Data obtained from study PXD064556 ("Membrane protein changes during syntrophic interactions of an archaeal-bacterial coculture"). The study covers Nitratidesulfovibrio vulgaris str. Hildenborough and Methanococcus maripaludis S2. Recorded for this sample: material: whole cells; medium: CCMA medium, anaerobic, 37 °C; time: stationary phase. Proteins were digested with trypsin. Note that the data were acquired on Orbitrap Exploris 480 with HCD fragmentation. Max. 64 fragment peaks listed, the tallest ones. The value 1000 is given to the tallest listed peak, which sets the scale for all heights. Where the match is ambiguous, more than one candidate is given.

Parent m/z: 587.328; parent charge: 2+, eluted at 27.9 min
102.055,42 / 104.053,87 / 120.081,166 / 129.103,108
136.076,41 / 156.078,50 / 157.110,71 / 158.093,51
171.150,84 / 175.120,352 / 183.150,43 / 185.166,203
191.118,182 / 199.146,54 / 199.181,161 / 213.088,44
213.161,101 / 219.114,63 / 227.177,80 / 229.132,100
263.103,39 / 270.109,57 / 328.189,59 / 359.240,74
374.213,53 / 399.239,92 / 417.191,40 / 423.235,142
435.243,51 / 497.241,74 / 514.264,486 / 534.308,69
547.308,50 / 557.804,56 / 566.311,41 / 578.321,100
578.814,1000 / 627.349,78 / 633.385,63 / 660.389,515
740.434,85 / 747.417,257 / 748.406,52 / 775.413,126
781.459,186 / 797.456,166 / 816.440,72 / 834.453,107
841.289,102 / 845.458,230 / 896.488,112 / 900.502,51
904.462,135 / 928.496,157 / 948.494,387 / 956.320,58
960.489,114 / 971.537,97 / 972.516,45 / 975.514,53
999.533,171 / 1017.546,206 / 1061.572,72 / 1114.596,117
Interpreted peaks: 102.055 is imm E, 104.053 is imm M, 157.110 is y1-H2O, 158.093 is y1-NH3, 175.120 is y1, 199.181 is int. IL-CO, 227.177 is int. IL, 229.132 is y2-NH3, 399.239 is b3, 417.191 is y4-NH3, 497.241 is b4-NH3, 514.264 is b4, 547.308 is y5, 578.321 is precursor-H2O++, 578.814 is precursor-NH3++, 627.349 is b5, 660.389 is y6, 740.434 is b6, 775.413 is y7, 797.456 is b7, 900.502 is a8, 904.462 is y8, 928.496 is b8, 971.537 is a9, 999.533 is b9, 1017.546 is y9
Sequence: RIEDILGMAR, probability 99%
Calculated monoisotopic mass: 1172.6336 Da | Matched intensity: 55% | Protein match: Malate synthase G (glcB, Q72E78) | Position in protein: 416-425 | Observed mass: 1172.641 Da | Order not fixed by the main ion series: none